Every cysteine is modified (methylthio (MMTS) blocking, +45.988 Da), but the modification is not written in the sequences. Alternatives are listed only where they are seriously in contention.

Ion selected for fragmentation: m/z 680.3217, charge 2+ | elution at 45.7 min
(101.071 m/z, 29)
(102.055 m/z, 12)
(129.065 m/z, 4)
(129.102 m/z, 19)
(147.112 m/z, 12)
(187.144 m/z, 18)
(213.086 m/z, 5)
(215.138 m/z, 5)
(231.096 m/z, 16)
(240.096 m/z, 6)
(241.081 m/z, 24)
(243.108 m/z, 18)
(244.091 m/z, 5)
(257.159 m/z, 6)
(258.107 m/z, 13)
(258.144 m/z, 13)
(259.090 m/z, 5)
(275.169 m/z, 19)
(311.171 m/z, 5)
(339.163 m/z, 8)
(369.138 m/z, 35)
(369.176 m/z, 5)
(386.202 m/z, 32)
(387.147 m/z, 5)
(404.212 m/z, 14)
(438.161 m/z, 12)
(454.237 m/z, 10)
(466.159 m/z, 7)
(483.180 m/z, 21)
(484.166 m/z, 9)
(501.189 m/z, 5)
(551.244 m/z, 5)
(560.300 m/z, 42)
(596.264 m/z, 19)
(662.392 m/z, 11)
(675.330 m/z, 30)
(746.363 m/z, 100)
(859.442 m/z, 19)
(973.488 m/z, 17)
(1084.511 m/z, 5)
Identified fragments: 147.112 y1, 275.169 y2, 404.212 y3, 560.300 y5, 675.330 y6, 746.363 y7, 859.442 y8, 973.488 y9, 259.090 b2, 387.147 b3, 501.189 b4, 129.102 y1-18, 257.159 y2-18, 258.144 y2-17, 386.202 y3-18, 1084.511 y10-17, 241.081 b2-18, 369.138 b3-18, 483.180 b4-18, 484.166 b4-17, 596.264 b5-18, 102.055 a1, 231.096 a2, 240.096 internal EQ-18, 243.108 internal QN, 244.091 internal ADG, 258.107 internal EQ, 101.071 imm Q
Sequence: EEQNIADGVEQK (0.99)
Modifications: none; Precursor mass error: -1.9 ppm; Share of listed intensity explained: 85%; Bonds covered: 9 of 11; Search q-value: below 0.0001; Protein match: Protein ZEO1 (ZEO1, Q08245); Protein positions: 58-69; Species: Saccharomyces cerevisiae; Neutral mass: 1358.629 Da; Order not fixed by the main ion series: G8-V9

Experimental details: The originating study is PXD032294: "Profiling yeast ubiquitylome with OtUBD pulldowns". Sample origin: Saccharomyces cerevisiae. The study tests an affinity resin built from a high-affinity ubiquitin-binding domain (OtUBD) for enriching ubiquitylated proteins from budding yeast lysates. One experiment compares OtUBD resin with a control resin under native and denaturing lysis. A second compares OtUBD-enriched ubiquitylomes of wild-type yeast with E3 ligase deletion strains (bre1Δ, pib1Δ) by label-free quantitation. Yeast grown in YPD to mid-log phase and lysed by cryogrinding with NEM. Lysate was native or urea-denatured, then pulled down with OtUBD or control resin and eluted with glycine pH 2.5. Proteins were MMTS-alkylated, trypsin-digested and analysed by LC-MS/MS on a Q Exactive. The sample: material: whole cell lysate, affinity pulldown eluate; medium: YPD; time: mid-exponential phase. Enzymatic digestion was performed using trypsin. Measured on Q Exactive.